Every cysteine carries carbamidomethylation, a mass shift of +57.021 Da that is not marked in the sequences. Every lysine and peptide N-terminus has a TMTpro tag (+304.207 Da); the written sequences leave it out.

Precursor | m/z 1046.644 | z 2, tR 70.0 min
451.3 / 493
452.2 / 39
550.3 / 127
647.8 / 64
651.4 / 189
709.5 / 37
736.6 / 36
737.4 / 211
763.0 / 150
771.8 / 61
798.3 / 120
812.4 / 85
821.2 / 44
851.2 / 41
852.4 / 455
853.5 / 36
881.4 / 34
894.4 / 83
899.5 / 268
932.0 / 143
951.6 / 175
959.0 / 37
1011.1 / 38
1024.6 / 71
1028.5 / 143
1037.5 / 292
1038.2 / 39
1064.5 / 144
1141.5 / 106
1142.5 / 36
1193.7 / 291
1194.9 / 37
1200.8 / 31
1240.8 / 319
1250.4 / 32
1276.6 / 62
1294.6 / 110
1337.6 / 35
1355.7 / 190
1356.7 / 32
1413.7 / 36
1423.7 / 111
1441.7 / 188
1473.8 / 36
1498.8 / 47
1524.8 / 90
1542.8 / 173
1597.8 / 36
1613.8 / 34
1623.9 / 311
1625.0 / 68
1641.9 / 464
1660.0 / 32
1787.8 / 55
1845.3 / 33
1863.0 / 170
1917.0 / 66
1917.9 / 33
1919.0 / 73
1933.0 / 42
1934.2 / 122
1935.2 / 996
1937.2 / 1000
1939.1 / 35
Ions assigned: 451.3 is y1 +K, 550.3 is y2 +V, 651.4 is y3 +T, 798.3 is y4 +F, 899.5 is y5 +T, 1028.5 is y6 +E, 1141.5 is y7 +L, 1240.8 is y8 +V, 1355.7 is y9 +D, 737.4 is b1 +K, 852.4 is b2 +D, 951.6 is b3 +V, 1064.5 is b4 +L, 1193.7 is b5 +E, 1294.6 is b6 +T, 1441.7 is b7 +F, 1542.8 is b8 +T, 1641.9 is b9 +V, 881.4 is y5-H2O, 1276.6 is b6-H2O, 1423.7 is b7-H2O, 1524.8 is b8-H2O, 763.0 is b8-H2O++, 1623.9 is b9-H2O, 812.4 is b9-H2O++, 709.5 is a1, 1413.7 is a7, 1037.5 is parent-H2O++, 452.2 is y1 isotope, 853.5 is b2 isotope, 1142.5 is y7 isotope, 1356.7 is y9 isotope, 1625.0 is b9-H2O isotope
Match: KDVLETFTVK
Reliability: secure
Mods: only the fixed ones
Explained intensity: 61%
Bond coverage: 9 of 9
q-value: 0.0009
Source protein: CD9 antigen (CD9, P21926)
Residues: 170-179
Protein's organism: Homo sapiens
Neutral mass: 2091.273 Da
Order not fixed by the main ion series: none

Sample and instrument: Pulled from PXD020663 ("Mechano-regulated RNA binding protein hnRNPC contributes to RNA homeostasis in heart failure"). Sample species: Homo sapiens. Protease used: trypsin. Instrument used: Orbitrap Fusion Lumos. Fragmentation used: CID. Fragment m/z values are accurate only to about 0.5.